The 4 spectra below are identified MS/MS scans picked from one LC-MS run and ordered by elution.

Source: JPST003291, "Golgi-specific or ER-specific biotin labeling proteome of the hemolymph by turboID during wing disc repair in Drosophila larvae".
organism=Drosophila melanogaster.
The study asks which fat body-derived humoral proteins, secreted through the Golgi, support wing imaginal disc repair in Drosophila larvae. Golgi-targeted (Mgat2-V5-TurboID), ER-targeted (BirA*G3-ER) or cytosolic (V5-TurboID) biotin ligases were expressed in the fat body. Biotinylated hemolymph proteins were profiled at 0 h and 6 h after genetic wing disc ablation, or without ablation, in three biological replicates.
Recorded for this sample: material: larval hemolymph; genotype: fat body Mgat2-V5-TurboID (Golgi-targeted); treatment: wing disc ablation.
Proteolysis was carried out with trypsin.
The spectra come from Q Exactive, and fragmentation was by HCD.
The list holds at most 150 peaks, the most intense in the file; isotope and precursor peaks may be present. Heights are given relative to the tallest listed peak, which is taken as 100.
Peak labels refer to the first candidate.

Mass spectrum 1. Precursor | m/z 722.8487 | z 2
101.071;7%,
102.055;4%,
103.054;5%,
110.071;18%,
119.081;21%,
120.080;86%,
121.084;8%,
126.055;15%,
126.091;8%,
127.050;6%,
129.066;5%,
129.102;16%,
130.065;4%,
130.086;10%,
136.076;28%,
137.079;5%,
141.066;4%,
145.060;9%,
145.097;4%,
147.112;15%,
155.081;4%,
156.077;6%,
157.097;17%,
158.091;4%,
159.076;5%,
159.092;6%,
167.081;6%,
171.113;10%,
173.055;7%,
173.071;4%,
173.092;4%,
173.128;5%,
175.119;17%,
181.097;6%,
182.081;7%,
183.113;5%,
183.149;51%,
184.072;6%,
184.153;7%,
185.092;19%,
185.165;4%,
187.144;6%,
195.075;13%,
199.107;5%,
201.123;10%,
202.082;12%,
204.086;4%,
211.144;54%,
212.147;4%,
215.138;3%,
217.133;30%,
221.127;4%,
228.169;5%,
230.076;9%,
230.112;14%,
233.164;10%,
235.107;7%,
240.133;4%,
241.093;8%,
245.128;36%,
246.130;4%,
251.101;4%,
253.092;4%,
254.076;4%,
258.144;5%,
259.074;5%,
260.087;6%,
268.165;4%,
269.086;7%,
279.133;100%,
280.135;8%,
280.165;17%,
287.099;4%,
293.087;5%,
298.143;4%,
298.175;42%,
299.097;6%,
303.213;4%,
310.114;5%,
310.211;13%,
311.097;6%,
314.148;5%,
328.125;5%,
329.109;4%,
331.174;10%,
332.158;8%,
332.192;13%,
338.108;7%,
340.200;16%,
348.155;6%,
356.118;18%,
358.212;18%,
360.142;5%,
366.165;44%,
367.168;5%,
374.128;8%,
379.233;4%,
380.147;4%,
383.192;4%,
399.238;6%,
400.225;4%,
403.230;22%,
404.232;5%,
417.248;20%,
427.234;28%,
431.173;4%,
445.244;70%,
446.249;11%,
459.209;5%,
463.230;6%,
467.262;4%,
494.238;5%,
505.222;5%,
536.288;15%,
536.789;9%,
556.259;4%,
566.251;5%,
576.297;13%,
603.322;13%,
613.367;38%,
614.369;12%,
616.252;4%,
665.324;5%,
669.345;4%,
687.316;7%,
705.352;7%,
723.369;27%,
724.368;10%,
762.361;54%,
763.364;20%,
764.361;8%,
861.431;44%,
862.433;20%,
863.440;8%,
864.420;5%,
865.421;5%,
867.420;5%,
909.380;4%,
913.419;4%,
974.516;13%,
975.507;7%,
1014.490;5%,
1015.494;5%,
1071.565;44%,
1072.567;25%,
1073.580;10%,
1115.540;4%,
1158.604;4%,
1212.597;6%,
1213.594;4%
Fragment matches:
147.11	y1
332.19	y3
403.23	y4
613.37	y6
762.36	y7
861.43	y8
974.52	y9
1071.57	y10
536.29	y10^2
1158.60	y11
173.06	b2
230.08	b3
287.10	b4
374.13	b5
129.10	y1-H2O
130.09	y1-NH3
258.14	y2-NH3
269.09	b4-H2O
356.12	b5-H2O
566.25	b7-H2O
665.32	b8-H2O
145.06	a2
202.08	a3
280.17	int. SPL-H2O
298.18	int. SPL
310.21	int. PLV
360.14	int. C[+45.9877]PI
431.17	int. C[+45.9877]PIA
459.21	int. PLVC[+45.9877]
467.26	int. PIAGQ
556.26	int. PLVC[+45.9877]P
669.35	int. PLVC[+45.9877]PI
101.07	immonium Q
404.23	y4+i
536.79	y10^2+i
614.37	y6+i
763.36	y7+i
764.36	y7+2i
862.43	y8+i
863.44	y8+2i
1072.57	y10+i
1073.58	y10+2i
Best hit: GDGGSPLVC[+45.9877]PIAGQK (90%)
Protein's organism: Drosophila melanogaster

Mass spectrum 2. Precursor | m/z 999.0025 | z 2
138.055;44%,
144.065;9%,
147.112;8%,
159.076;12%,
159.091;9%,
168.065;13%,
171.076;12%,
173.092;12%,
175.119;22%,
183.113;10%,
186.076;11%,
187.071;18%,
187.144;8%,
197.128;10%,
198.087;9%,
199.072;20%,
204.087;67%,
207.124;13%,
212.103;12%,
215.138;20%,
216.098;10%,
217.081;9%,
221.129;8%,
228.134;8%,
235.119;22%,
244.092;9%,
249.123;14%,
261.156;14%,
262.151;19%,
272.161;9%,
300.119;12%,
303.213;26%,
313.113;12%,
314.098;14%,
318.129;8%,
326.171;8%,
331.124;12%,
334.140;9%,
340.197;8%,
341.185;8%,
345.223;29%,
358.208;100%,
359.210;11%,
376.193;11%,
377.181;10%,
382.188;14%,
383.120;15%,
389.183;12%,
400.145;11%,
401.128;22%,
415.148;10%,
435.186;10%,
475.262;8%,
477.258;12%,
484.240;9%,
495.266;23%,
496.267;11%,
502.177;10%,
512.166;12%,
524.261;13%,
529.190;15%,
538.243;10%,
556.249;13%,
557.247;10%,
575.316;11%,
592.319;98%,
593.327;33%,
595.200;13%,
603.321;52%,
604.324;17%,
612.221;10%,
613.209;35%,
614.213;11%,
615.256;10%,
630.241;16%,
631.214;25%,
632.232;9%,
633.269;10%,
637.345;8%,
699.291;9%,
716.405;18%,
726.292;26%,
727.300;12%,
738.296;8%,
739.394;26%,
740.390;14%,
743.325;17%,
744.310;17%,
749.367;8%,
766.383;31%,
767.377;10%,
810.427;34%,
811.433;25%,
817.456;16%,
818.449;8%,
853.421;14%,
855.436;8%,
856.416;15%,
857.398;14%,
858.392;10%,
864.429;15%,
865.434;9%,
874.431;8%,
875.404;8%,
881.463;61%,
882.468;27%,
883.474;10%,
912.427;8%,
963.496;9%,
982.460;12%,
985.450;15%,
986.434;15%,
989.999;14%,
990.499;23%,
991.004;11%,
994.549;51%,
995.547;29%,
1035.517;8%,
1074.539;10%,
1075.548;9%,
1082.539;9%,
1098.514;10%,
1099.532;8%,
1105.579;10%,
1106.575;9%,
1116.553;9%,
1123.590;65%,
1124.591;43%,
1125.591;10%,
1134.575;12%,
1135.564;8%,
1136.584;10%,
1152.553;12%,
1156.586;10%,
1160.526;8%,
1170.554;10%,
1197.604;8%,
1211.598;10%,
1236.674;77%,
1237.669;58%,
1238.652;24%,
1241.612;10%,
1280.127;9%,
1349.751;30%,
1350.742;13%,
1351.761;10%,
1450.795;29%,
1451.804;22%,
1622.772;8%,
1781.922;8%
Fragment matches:
147.11	y1
261.16	y2
358.21	y3
495.27	y4
592.32	y5
739.39	y6
810.43	y7
881.46	y8
994.55	y9
1123.59	y10
1236.67	y11
1349.75	y12
1450.80	y13
1781.92	y16
216.10	b2
331.12	b3
1116.55	b10
340.20	y3-H2O
341.19	y3-NH3
477.26	y4-H2O
864.43	y8-NH3
1105.58	y10-H2O
198.09	b2-H2O
199.07	b2-NH3
313.11	b3-H2O
314.10	b3-NH3
400.15	b4-H2O
401.13	b4-NH3
529.19	b5-H2O
630.24	b6-H2O
631.21	b6-NH3
743.33	b7-H2O
744.31	b7-NH3
857.40	b8-NH3
985.45	b9-H2O
986.43	b9-NH3
1170.55	b11-NH3
1622.77	b15-NH3
990.00	precursor-H2O^2
990.50	precursor-NH3^2
187.14	int. TL-CO
197.13	int. TL-H2O
207.12	int. PH-CO
212.10	int. PN
215.14	int. TL
217.08	int. SE
235.12	int. PH
300.12	int. SET-H2O
318.13	int. SET
382.19	int. FPH
359.21	y3+i
496.27	y4+i
593.33	y5+i
811.43	y7+i
865.43	y8-NH3+i
882.47	y8+i
883.47	y8+2i
991.00	precursor-NH3^2+i
995.55	y9+i
1106.58	y10-H2O+i
1124.59	y10+i
1125.59	y10+2i
1237.67	y11+i
1451.80	y13+i
Best hit: QSDSETLLELAAFPHPNK (99%)
Modified residues: none
Calculated monoisotopic mass: 1995.9902 Da

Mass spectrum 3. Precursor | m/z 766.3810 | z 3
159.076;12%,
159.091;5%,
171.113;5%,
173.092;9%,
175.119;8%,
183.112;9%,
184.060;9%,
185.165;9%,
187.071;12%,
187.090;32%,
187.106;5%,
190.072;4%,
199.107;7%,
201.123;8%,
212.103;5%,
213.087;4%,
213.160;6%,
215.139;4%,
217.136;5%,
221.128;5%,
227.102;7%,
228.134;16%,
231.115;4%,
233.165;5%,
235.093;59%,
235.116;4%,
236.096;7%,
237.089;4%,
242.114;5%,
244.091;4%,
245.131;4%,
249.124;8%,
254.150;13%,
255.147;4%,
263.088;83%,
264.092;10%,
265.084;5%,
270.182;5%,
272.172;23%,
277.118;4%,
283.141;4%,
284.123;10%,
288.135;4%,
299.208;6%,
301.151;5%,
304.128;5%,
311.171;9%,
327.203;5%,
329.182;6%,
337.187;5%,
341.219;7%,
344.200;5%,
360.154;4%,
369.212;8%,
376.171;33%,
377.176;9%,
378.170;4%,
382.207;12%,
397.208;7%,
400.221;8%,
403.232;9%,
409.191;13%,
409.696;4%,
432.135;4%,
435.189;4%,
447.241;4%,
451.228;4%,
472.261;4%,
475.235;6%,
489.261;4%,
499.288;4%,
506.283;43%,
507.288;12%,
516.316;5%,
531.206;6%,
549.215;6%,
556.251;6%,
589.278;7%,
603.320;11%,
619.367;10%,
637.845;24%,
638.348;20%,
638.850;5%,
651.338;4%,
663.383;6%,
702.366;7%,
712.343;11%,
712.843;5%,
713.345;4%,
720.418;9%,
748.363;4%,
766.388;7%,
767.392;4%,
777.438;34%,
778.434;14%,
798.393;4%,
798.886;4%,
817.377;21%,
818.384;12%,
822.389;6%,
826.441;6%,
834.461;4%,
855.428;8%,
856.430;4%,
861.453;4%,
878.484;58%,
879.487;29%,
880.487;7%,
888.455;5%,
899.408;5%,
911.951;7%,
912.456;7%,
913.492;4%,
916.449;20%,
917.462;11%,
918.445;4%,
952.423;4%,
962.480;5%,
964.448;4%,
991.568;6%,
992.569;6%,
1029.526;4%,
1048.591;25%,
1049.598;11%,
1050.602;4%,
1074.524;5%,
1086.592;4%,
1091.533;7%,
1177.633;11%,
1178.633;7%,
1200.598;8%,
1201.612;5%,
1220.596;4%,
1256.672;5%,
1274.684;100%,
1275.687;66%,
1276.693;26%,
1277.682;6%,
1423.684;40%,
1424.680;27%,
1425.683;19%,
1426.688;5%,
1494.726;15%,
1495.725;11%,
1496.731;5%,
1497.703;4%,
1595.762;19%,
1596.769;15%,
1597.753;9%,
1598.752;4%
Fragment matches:
175.12	y1
272.17	y2
506.28	y4
619.37	y5
720.42	y6
777.44	y7
878.48	y8
991.57	y9
1048.59	y10
1177.63	y11
1274.68	y12
637.85	y12^2
1423.68	y13
712.34	y13^2
1494.73	y14
1595.76	y15
798.39	y15^2
911.95	y18^2
263.09	b2
376.17	b3
702.37	b7
255.15	y2-NH3
489.26	y4-NH3
245.13	y4-NH3^2
861.45	y8-NH3
1256.67	y12-H2O
235.09	a2
159.08	int. TG
171.11	int. AV
173.09	int. TA
183.11	int. VT-H2O
185.17	int. IV-CO
187.07	int. EG
199.11	int. PE-CO
201.12	int. VT
213.16	int. IV
215.14	int. IT
227.10	int. PE
228.13	int. VGA
270.18	int. IVG
284.12	int. PEG
327.20	int. VGAV
329.18	int. GAVT
341.22	int. IVGA
344.20	int. MIV
369.21	int. GTLP
397.21	int. PEGI
236.10	a2+i
264.09	b2+i
377.18	b3+i
507.29	y4+i
638.35	y12^2+i
638.85	y12^2+2i
712.84	y13^2+i
713.35	y13^2+2i
879.49	y8+i
880.49	y8+2i
912.46	y18^2+i
992.57	y9+i
1049.60	y10+i
1050.60	y10+2i
1178.63	y11+i
1275.69	y12+i
1276.69	y12+2i
1424.68	y13+i
1425.68	y13+2i
1426.69	y13+3i
1495.73	y14+i
1496.73	y14+2i
1596.77	y15+i
Best hit: MMIVGAVTAC[+45.9877]PEGITGTLPHPR (90%)
Protein's organism: Drosophila melanogaster

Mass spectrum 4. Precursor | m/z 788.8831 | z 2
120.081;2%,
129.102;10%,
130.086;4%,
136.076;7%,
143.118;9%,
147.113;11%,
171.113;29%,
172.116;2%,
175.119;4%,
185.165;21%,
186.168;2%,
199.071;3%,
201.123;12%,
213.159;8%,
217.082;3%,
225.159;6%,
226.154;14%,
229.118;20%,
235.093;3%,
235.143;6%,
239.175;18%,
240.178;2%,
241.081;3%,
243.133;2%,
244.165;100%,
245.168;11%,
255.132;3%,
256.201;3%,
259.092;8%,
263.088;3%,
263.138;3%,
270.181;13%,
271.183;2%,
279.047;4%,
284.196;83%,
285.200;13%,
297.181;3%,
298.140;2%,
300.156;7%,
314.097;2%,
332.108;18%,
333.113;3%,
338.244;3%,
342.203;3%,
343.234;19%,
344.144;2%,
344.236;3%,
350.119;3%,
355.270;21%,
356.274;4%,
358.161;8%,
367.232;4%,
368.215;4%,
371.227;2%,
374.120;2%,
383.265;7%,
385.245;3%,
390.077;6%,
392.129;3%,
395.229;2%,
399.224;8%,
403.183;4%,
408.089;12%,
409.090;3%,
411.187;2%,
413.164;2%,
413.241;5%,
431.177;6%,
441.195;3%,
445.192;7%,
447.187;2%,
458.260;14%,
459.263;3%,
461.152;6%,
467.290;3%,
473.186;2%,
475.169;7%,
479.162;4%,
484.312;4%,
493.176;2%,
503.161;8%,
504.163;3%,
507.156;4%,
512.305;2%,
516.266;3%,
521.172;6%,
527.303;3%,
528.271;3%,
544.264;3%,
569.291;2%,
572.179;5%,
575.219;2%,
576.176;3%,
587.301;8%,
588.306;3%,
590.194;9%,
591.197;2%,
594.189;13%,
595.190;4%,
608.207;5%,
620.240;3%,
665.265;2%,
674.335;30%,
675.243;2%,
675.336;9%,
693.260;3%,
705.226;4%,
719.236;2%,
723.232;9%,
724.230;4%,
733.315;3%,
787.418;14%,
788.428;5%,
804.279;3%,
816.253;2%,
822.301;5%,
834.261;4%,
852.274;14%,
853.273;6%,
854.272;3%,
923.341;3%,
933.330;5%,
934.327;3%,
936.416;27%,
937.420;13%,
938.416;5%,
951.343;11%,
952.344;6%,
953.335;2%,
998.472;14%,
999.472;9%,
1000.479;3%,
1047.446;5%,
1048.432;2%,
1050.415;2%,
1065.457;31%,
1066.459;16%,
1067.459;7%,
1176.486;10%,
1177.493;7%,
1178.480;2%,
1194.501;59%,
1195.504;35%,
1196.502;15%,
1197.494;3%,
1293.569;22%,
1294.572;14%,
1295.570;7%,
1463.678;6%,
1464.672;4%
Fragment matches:
147.11	y1
244.17	y2
343.23	y3
458.26	y4
587.30	y5
674.34	y6
936.42	y8
1065.46	y9
1194.50	y10
1293.57	y11
1463.68	y13
171.11	b2
284.20	b3
383.27	b4
512.31	b5
129.10	y1-H2O
130.09	y1-NH3
226.15	y2-H2O
569.29	y5-H2O
1047.45	y9-H2O
1048.43	y9-NH3
1176.49	y10-H2O
143.12	a2
256.20	a3
355.27	a4
484.31	a5
185.17	int. LV-CO
199.07	int. SE-H2O
201.12	int. LS
213.16	int. LV
217.08	int. SE
229.12	int. VE
235.09	int. C[+45.9877]L-CO
241.08	int. EE-H2O
259.09	int. EE
263.09	int. C[+45.9877]L
270.18	int. GLV
279.05	int. EC[+45.9877]
314.10	int. SED-H2O
332.11	int. SED
342.20	int. LVE
344.14	int. EDV
350.12	int. C[+45.9877]LS
358.16	int. VEE
374.12	int. EC[+45.9877]L-H2O
390.08	int. EEC[+45.9877]-H2O
392.13	int. EC[+45.9877]L
399.22	int. GLVE
408.09	int. EEC[+45.9877]
431.18	int. SEDV
441.20	int. EDVP
445.19	int. LSED
479.16	int. EC[+45.9877]LS
507.16	int. VEEC[+45.9877]
521.17	int. EEC[+45.9877]L
172.12	b2+i
186.17	int. LV-CO+i
245.17	y2+i
271.18	int. GLV+i
285.20	b3+i
333.11	int. SED+i
344.24	y3+i
356.27	a4+i
409.09	int. EEC[+45.9877]+i
459.26	y4+i
588.31	y5+i
675.34	y6+i
937.42	y8+i
938.42	y8+2i
1066.46	y9+i
1067.46	y9+2i
1177.49	y10-H2O+i
1195.50	y10+i
1196.50	y10+2i
1294.57	y11+i
1295.57	y11+2i
1464.67	y13+i
Best hit: LGLVEEC[+45.9877]LSEDVPK (90%)
Protein's organism: Drosophila melanogaster